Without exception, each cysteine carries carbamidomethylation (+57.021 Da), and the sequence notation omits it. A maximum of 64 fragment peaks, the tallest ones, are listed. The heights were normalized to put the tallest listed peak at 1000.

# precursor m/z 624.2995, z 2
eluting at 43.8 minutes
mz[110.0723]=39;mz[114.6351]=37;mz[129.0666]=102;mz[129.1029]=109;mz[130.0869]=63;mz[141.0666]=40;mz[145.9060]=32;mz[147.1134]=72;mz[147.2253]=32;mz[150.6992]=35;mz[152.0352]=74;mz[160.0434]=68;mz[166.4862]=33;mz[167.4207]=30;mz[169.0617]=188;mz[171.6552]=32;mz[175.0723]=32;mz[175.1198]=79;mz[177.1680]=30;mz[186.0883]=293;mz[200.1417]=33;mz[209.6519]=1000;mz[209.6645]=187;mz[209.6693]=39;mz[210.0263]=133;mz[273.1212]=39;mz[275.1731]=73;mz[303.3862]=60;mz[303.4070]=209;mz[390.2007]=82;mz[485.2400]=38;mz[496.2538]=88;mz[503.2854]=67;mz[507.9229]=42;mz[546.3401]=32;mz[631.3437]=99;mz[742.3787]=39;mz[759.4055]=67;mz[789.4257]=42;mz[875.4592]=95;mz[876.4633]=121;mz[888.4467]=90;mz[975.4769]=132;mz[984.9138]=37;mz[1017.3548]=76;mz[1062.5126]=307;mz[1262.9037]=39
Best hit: GQSSEQQLDGAK
Probability correct: 99%
Mods: none
Elemental formula: C49H82N16O22
Monoisotopic mass: 1246.5790 Da
Error: +4.4 ppm
Share of listed intensity explained: 38%
Backbone bonds with an ion: 9 of 11
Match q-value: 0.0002
Protein: LD34461p (Tom20, Q95RF6)
Protein positions: 145-156
Measured neutral mass: 1246.584 Da
Termini: one end was not made by the enzyme
Residues the ladder does not order: G1-Q2, G10-A11
Fragment annotation: {"y(10)": 1062.5126, "b(2)": 186.0883, "b(2)-NH3": 169.0617, "y(9)": 975.4769, "y(1)-H2O": 129.1029, "y(6)": 631.3437, "y(8)": 888.4467, "y(4)": 390.2007, "y(3)": 275.1731, "y(1)": 147.1134, "y(7)": 759.4055, "y(5)": 503.2854, "y(1)-NH3": 130.0869, "y(7)-NH3": 742.3787, "b(3)": 273.1212, "int. QQLD": 485.2400, "y(2)-H2O": 200.1417}

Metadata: The sample comes from Drosophila melanogaster. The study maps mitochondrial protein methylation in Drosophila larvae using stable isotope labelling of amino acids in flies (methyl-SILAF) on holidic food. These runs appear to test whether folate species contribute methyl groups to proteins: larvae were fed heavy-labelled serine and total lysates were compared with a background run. Digestion of the proteins employed trypsin. For these spectra the fragmentation method was HCD.